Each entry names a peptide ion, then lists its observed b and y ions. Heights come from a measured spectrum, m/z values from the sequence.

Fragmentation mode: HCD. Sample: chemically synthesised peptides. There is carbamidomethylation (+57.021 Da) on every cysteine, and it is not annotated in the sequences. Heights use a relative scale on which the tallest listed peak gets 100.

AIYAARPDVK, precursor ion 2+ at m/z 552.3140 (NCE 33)
BEGIN PEAKS
* 147.113 → 34 y1
* 185.128 → 22 b2
* 246.181 → 43 y2
* 348.192 → 10 b3
* 458.261 → 9 y4
* 460.253 → 21 y8++
* 516.795 → 7 y9++
* 614.362 → 5 y5
* 646.367 → 7 b6
* 685.399 → 17 y6
* 756.436 → 46 y7
* 858.447 → 66 b8
* 919.500 → 100 y8
* 957.515 → 4 b9
END PEAKS

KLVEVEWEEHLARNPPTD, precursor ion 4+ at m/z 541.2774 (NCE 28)
BEGIN PEAKS
* 134.045 → 100 y1
* 235.092 → 26 y2
* 242.186 → 9 b2
* 332.145 → 6 y3
* 341.255 → 12 b3
* 349.708 → 4 b6++
* 429.198 → 14 y4
* 470.297 → 41 b4
* 510.765 → 7 y9++
* 540.623 → 41 b13+++
* 569.366 → 48 b5
* 578.637 → 28 b14+++
* 610.988 → 23 b15+++
* 639.807 → 14 y11++
* 677.022 → 59 b17+++
* 698.408 → 16 b6
* 699.342 → 9 y6
* 732.847 → 60 y12++
* 770.379 → 9 y7
* 797.368 → 17 y13++
* 867.452 → 9 b14++
END PEAKS

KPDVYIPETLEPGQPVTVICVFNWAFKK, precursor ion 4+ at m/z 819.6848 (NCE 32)
BEGIN PEAKS
* 147.113 → 9 y1
* 226.155 → 5 b2
* 275.208 → 10 y2
* 407.229 → 3 b7++
* 422.276 → 6 y3
* 440.250 → 6 b4
* 493.313 → 6 y4
* 522.274 → 7 b9++
* 603.314 → 14 b5
* 656.847 → 4 y10++
* 664.357 → 21 y17+++
* 679.393 → 16 y5
* 716.398 → 100 b6
* 756.905 → 8 y12++
* 793.436 → 11 y6
* 806.439 → 5 y13++
* 854.966 → 51 y14++
* 918.995 → 6 y15++
* 940.504 → 16 y7
* 942.493 → 18 b8
* 947.506 → 8 y16++
* 996.032 → 64 y17++
* 1017.528 → 6 y26+++
* 1039.572 → 9 y8
* 1043.541 → 31 b9
* 1060.553 → 5 y18++
* 1156.625 → 8 b10
* 1199.603 → 20 y9
* 1285.667 → 18 b11
* 1312.687 → 18 y10
* 1411.755 → 7 y11
* 1512.803 → 10 y12
* 1708.924 → 9 y14
END PEAKS

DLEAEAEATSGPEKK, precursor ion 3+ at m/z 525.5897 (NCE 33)
BEGIN PEAKS
* 147.113 → 73 y1
* 229.118 → 88 b2
* 275.208 → 17 y2
* 358.161 → 17 b3
* 409.224 → 25 y8++
* 509.264 → 47 y10++
* 558.325 → 30 y5
* 573.786 → 37 y11++
* 609.304 → 91 y12++
* 645.357 → 51 y6
* 673.825 → 100 y13++
* 746.404 → 47 y7
* 817.441 → 54 y8
* 946.484 → 35 y9
* 1017.521 → 36 y10
* 1146.564 → 16 y11
END PEAKS

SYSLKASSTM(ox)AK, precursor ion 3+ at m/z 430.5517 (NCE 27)
BEGIN PEAKS
* 147.113 → 15 y1
* 218.150 → 8 y2
* 251.103 → 18 b2
* 338.135 → 2 b3
* 365.185 → 2 y3
* 420.218 → 48 y8++
* 466.233 → 4 y4
* 476.760 → 10 y9++
* 520.276 → 100 y10++
* 553.265 → 10 y5
* 572.271 → 2 b11++
* 601.808 → 13 y11++
* 640.297 → 20 y6
* 711.334 → 39 y7
* 839.429 → 13 y8
END PEAKS

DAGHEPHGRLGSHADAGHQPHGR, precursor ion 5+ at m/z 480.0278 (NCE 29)
BEGIN PEAKS
* 185.103 → 6 y3++
* 187.071 → 10 b2
* 232.140 → 8 y2
* 233.630 → 78 y4++
* 297.659 → 5 y5++
* 349.169 → 7 y10+++
* 366.188 → 13 y6++
* 369.199 → 20 y3
* 381.152 → 5 b4
* 430.218 → 17 y8++
* 451.213 → 19 b13+++
* 466.252 → 100 y4
* 474.892 → 10 b14+++
* 479.218 → 13 b9++
* 487.731 → 16 y9++
* 510.194 → 11 b5
* 523.250 → 17 y10++
* 594.311 → 6 y5
* 601.607 → 16 b18+++
* 644.293 → 6 b19+++
* 676.316 → 7 b13++
* 833.377 → 10 b17++
END PEAKS

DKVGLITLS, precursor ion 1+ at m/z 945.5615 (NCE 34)
BEGIN PEAKS
* 219.134 → 8 y2
* 244.129 → 37 b2
* 320.182 → 9 y3
* 343.198 → 38 b3
* 400.219 → 25 b4
* 433.266 → 3 y4
* 513.303 → 100 b5
* 626.387 → 91 b6
* 702.440 → 3 y7
* 727.435 → 44 b7
* 830.535 → 6 y8
* 840.519 → 31 b8
END PEAKS

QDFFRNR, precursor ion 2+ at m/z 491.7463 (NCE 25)
BEGIN PEAKS
* 175.119 → 8 y1
* 244.093 → 4 b2
* 289.162 → 5 y2
* 296.669 → 1 y4++
* 370.204 → 100 y5++
* 391.161 → 2 b3
* 404.690 → 1 b6++
* 427.717 → 3 y6++
* 445.263 → 1 y3
* 592.331 → 1 y4
* 694.331 → 2 b5
* 739.400 → 2 y5
* 808.374 → 6 b6
* 854.427 → 1 y6
END PEAKS